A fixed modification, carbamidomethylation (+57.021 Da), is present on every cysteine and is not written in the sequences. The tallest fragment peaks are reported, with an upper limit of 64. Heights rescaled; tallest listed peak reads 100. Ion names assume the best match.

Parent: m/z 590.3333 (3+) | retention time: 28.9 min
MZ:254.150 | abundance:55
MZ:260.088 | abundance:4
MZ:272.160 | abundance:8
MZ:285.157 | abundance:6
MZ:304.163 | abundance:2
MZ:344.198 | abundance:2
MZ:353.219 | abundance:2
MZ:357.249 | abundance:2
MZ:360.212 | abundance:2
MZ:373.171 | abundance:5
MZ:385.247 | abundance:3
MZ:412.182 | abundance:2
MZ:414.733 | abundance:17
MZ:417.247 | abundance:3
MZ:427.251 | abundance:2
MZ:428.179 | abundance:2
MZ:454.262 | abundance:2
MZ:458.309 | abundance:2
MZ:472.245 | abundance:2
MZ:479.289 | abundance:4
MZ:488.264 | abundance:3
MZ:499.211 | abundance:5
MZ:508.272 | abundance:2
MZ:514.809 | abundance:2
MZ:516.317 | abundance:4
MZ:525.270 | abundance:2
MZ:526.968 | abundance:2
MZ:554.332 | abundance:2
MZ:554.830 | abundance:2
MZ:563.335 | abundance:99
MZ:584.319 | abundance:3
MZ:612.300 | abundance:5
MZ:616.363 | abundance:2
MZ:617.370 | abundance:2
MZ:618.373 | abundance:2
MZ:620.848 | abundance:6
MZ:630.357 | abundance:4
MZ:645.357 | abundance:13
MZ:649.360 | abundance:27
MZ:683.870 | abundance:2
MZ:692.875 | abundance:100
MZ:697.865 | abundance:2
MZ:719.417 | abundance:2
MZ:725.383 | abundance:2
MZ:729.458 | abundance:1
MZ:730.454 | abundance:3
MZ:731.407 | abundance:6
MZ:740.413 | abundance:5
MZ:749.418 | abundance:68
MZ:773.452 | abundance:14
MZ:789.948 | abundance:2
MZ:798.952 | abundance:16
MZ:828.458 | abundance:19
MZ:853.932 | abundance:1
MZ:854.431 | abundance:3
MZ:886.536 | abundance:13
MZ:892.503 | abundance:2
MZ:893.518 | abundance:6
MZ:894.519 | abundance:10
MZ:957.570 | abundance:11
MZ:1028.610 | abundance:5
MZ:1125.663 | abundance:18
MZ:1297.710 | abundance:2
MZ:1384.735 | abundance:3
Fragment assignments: 254.150 [b3-H2O]; 260.088 [internal SGD]; 272.160 [b3]; 304.163 [y2]; 353.219 [internal PAAL]; 357.249 [a4]; 373.171 [internal LSGD]; 385.247 [b4]; 417.247 [y3]; 454.262 [b5-H2O]; 479.289 [y8(2+)]; 514.809 [y9(2+)]; 516.317 [y4]; 554.332 [y10-H2O(2+)]; 554.830 [y10-H2O(2+) isotope]; 563.335 [y10(2+)]; 620.848 [y11(2+)]; 645.357 [y5]; 649.360 [y12(2+)]; 683.870 [y13-H2O(2+)]; 692.875 [y13(2+)]; 740.413 [y14-H2O(2+)]; 749.418 [y14(2+)]; 773.452 [y6]; 789.948 [y15-H2O(2+)]; 798.952 [y15(2+)]; 886.536 [y7]; 957.570 [y8]; 1028.610 [y9]; 1125.663 [y10]; 1297.710 [y12]; 1384.735 [y13]
Likeliest peptide: ATVLSGDPAALKEVLER - confident
Mods: none; Monoisotopic mass: 1767.9731 Da; Precursor error: +2.8 ppm; Bonds covered: 14 of 16; From protein: Polyketide synthase type I (MXAN_4526, Q1D3S9); Species: Myxococcus xanthus; Precursor neutral mass: 1767.978 Da; Order not shown by the fragments: A1-T2, E16-R17
Probably mixed in: FGFPTGDAVLR, charge 2, m/z 590.31; its peaks: 458.309 [y4]; 630.357 [y6]; 731.407 [y7]; 828.458 [y8]

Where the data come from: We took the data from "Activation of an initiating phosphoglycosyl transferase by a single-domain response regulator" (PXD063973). The specimen is from Myxococcus xanthus DK 1622. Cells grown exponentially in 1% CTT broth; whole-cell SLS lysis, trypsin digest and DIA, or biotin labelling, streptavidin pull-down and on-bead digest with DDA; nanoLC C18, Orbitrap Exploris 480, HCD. Digestion protease: trypsin. Spectra from Orbitrap Exploris 480, fragmentation method HCD.